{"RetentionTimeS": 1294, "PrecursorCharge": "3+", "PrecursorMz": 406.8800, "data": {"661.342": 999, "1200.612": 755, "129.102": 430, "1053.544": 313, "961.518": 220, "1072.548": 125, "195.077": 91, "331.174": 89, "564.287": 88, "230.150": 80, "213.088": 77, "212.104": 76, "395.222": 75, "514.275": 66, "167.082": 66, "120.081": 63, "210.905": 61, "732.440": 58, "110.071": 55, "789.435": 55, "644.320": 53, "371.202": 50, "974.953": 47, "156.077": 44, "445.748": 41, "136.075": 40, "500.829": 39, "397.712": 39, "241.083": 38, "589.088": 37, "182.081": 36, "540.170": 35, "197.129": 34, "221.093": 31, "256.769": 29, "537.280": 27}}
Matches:
* QEATKPNRQF (prob. 99%)
Monoisotopic mass: 1217.6153 Da; Precursor mass error: +2.4 ppm; Intensity explained: 52%; Backbone bonds with an ion: 6 of 9; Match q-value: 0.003; Protein's organism: Homo sapiens; Observed mass: 1217.618 Da; Order not shown by the fragments: Q1-E2, N7-Q9
Ion assignments:
564.287 y4
661.342 y5
331.174 y5^2
789.435 y6
395.222 y6^2
445.748 y7^2
961.518 y8
1053.544 b9
644.320 y5-17
1072.548 y9-18
241.083 b2-17
212.104 internal PN
230.150 internal TK
120.081 immonium F

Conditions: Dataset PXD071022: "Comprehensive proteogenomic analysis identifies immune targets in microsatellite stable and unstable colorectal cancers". The analysed material came from Homo sapiens. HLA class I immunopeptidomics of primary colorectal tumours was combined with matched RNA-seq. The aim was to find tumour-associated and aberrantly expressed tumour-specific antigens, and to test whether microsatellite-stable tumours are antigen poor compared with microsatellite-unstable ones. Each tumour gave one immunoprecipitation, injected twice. Sample conditions: material: primary tumor tissue (large intestine); clinical group: colorectal adenocarcinoma; extract: HLA class I peptides (W6/32 immunoprecipitation). Digestion enzyme: none used. The instrument used was Orbitrap Ascend.